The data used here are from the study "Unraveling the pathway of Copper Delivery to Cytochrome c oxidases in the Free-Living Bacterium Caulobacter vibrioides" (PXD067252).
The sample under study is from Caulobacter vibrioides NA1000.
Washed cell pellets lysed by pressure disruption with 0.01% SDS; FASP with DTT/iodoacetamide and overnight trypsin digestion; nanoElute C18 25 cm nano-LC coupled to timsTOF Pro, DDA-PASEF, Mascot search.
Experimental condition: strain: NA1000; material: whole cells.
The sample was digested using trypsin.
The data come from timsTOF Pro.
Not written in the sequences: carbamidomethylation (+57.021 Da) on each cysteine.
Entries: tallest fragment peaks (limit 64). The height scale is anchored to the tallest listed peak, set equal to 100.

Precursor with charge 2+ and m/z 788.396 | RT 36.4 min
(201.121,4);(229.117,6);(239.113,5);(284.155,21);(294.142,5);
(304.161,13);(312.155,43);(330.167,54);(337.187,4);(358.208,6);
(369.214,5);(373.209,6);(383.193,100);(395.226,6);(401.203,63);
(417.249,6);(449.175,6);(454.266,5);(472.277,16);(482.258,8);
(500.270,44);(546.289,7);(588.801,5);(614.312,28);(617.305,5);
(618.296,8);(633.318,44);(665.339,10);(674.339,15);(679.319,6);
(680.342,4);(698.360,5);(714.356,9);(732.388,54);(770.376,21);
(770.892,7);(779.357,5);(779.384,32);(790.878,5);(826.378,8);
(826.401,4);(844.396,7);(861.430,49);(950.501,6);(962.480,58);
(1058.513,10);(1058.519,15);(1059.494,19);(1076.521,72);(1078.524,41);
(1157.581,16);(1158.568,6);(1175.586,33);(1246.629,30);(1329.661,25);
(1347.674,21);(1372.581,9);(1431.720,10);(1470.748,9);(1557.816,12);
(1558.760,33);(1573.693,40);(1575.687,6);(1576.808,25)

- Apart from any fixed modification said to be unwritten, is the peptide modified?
  No.

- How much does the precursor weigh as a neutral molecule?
  Computed: 1574.777 Da. Method: (m/z − 1.00728) × 2.

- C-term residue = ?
  R, that is, arginine.

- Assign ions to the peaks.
  201.121: a2, 229.117: b2, 304.161: y2, 312.155: b3-H2O, 330.167: b3, 373.209: a4, 383.193: b4-H2O, 401.203: b4, 417.249: y3, 472.277: a5, 482.258: b5-H2O, 500.270: b5, 546.289: y4, 614.312: b6, 633.318: y5, 665.339: y12-H2O^2, 674.339: y12^2, 732.388: y6, 779.384: precursor-H2O^2, 826.401: b8-H2O, 844.396: b8, 861.430: y7, 962.480: y8, 1058.513: y9-H2O, 1059.494: y9-NH3, 1076.521: y9, 1157.581: y10-H2O, 1158.568: y10-NH3, 1175.586: y10, 1246.629: y11, 1329.661: y12-H2O, 1347.674: y12

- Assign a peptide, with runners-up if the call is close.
  * DLTAVNTEVSEIER - secure

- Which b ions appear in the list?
  b2, b3, b4, b5, b6 and b8.

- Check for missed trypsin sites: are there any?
  No, none.

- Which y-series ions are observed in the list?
  y2, y3, y4, y5, y6, y7, y8, y9, y10, y11 and y12.